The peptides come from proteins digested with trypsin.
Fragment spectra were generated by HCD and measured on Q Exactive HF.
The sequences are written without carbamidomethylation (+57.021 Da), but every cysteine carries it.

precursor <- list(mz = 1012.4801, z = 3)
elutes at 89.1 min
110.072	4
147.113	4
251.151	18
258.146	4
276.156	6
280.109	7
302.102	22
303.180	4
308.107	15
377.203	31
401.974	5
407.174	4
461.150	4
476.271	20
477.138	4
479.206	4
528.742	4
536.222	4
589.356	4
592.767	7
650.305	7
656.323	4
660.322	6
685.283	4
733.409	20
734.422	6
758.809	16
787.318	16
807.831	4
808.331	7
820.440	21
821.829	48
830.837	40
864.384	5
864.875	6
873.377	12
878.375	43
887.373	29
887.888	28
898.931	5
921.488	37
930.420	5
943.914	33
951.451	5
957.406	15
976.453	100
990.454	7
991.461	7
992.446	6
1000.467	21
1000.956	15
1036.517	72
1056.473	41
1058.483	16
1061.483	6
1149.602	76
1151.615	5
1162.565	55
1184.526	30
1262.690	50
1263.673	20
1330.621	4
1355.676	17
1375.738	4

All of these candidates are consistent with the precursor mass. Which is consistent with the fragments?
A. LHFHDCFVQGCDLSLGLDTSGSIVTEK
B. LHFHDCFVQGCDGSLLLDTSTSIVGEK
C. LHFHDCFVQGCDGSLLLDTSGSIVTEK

C. The number of matched b and y ions is 21 for A, 22 for B and 25 for C.

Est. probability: 99%
Labelled peaks:
1149.602  y11
1036.517  y10
1262.690  y12
821.829  b14-H2O^2
878.375  b15-H2O^2
1056.473  b8
830.837  b14^2
921.488  y9
943.914  b16^2
377.203  y3
1184.526  b9
887.373  b15^2
1000.467  b17^2
820.440  y8
476.271  y4
733.409  y7
251.151  b2
758.809  b12^2
787.318  b13^2
308.107  internal-CF
957.406  b7
650.305  b5
991.461  b17-H2O^2
280.109  internal-CF-CO
592.767  b9^2
276.156  y2
528.742  b8^2
147.113  y1
407.174  internal-CFV
589.356  y5
110.072  imm H
258.146  y2-H2O
479.206  b7^2